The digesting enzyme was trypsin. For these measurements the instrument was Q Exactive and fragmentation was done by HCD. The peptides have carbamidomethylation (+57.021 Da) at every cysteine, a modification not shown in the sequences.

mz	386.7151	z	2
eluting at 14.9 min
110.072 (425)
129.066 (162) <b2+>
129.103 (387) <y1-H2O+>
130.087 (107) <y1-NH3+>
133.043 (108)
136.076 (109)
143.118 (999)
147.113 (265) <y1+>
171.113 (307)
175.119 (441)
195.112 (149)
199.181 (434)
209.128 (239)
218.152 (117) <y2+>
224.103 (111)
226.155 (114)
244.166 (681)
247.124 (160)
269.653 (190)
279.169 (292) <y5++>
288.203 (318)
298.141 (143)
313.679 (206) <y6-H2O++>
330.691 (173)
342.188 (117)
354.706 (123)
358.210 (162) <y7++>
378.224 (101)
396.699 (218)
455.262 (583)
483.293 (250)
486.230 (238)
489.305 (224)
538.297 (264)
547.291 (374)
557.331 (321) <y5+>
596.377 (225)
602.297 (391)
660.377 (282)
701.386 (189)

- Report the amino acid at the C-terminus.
  K, that is, lysine.

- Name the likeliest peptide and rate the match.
  GASPELAK, probability 0.95